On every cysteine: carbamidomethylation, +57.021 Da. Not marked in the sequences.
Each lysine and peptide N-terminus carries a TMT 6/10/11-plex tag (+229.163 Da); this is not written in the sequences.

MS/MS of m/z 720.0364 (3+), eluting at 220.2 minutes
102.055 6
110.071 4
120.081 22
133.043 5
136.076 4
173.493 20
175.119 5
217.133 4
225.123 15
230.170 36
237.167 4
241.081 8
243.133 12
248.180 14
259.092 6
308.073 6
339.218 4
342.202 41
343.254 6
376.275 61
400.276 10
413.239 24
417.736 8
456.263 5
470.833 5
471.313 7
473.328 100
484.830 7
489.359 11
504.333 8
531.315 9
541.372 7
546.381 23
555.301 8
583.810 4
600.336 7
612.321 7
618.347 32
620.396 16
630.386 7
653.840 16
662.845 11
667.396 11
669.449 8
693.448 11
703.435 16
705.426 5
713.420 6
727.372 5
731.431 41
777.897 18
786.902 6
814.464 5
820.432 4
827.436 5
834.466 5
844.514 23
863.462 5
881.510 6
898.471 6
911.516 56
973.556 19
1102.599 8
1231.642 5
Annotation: y2 (473.328), y1 (376.275), b5 (731.431), cleaved tag (230.170), b4 (618.347), b6 (844.514), Imm-F (120.081), b7 (973.556), y3 (620.396), a5 (703.435), int(LE-H2O) (225.123), int(LE) (243.133), b2 (400.276), b3 (531.315), int(EE-H2O) (241.081), b8 (1102.599), b4-H2O (600.336), int(EE) (259.092), b5-H2O (713.420), Imm-E (102.055), int(CM(ox)) (308.073), b9 (1231.642), Imm-C(cam) (133.043), y5-CH4SO (863.462), y2++ (237.167)
Plausible peptides: {"GIMSILEEECM(ox)FPK": 0.99}
Mods: oxidation on M11 | Error: -2.4 ppm | Intensity explained: 54% | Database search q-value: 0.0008 | Termini: one end was not made by the enzyme | Order not fixed by the main ion series: G1-I2, C10-M11

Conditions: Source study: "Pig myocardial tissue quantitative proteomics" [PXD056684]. Derived from Sus scrofa domesticus. Myocardial proteins were digested with trypsin on 30K filters and labelled with TMT10plex. Peptides were separated on a 50 cm C18 nano-column with a 300 min gradient and analysed on an Orbitrap Fusion by DDA with HCD fragmentation. Sample conditions: strain: Large White; material: myocardial tissue. The digesting enzyme was trypsin. MS2 spectra: HCD, acquired on Orbitrap Fusion.